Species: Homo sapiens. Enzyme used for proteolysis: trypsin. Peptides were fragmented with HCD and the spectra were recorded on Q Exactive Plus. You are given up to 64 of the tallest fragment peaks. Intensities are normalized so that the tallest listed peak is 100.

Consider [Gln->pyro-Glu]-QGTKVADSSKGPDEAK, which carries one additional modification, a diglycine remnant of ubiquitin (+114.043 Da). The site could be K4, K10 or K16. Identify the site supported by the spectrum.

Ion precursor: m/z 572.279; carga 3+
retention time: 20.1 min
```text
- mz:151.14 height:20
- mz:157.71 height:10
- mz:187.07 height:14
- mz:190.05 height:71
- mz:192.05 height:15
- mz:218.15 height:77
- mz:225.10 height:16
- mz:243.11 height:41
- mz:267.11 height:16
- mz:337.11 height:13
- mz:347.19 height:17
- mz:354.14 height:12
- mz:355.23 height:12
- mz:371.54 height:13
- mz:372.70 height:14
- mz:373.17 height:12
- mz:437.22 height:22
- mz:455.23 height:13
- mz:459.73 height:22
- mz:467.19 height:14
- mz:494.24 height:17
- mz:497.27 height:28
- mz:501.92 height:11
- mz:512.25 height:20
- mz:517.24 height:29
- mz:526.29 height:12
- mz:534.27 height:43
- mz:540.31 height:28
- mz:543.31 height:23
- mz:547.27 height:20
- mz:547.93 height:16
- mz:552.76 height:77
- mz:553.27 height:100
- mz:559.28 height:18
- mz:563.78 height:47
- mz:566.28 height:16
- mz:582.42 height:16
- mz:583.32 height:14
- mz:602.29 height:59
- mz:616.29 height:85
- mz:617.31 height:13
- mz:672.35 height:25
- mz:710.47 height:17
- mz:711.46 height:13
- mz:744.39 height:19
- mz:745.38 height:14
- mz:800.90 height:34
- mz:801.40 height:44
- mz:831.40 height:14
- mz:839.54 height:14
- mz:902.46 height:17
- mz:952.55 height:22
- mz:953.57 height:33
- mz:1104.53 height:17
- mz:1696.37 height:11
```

The modification lies on K4, hence [Gln->pyro-Glu]-QGTK[GG]VADSSKGPDEAK. What is seen for y10 2+ at 517.24, y11 2+ at 552.76 and y12 2+ at 602.29 fits K4 and does not fit K10. A fit to y2 at 218.15, y11 2+ at 552.76 and y6 at 616.29 is obtained with K4 and not with K16.

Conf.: 99%
Fragment matches:
m/z 218.15: y2 +AK
m/z 347.19: y3 +E
m/z 559.28: y5 +PD
m/z 616.29: y6 +G
m/z 744.39: y7 +K
m/z 372.70: y7 2+
m/z 459.73: y9 2+ +SS
m/z 517.24: y10 2+ +D
m/z 1104.53: y11 +A
m/z 552.76: y11 2+
m/z 602.29: y12 2+ +V
m/z 512.25: b4
m/z 494.24: b4-H2O
m/z 566.28: parent-H2O 3+